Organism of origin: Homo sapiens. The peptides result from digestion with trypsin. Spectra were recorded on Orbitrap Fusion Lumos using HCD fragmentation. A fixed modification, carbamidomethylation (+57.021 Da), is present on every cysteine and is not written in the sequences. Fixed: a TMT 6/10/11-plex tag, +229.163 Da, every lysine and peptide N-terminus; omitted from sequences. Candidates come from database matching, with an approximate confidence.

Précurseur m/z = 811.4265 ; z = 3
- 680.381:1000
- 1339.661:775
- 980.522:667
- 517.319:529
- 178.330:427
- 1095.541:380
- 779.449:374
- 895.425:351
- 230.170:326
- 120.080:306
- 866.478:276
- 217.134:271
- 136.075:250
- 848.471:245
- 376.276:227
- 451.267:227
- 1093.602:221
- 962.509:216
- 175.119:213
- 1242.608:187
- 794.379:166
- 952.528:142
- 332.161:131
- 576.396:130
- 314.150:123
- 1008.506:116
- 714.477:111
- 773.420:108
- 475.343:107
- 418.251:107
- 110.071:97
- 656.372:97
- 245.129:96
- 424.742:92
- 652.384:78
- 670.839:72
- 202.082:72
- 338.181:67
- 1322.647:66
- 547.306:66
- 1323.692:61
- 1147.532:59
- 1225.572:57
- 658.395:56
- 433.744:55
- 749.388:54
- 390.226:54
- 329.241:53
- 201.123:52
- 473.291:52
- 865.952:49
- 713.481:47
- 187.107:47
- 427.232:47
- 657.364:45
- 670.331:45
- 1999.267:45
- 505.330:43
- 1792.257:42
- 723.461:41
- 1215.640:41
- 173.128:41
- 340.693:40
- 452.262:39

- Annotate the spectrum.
  175.119 y1
338.181 y2
451.267 y3
794.379 y6
895.425 y7
1008.506 y8
1095.541 y9
1242.608 y10
1339.661 y11
670.331 y11++
418.251 b2
517.319 b3
680.381 b4
779.449 b5
866.478 b6
980.522 b7
1093.602 b8
332.161 y5-NH3++
1225.572 y10-NH3
1322.647 y11-NH3
848.471 b6-H2O
962.509 b7-H2O
652.384 a4
952.528 a7
173.128 internal TV-CO
187.107 internal VS
201.123 internal TV
202.082 internal SN
217.134 internal PF-CO
245.129 internal PF
120.080 Imm-F
136.075 Imm-Y
230.170 cleaved tag
670.839 y11++ 13C

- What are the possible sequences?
  STVYVSNLPFSLTNNDLYR (prob. 99%)

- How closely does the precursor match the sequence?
  The theoretical m/z is 811.4268, which gives an error of -0.4 ppm.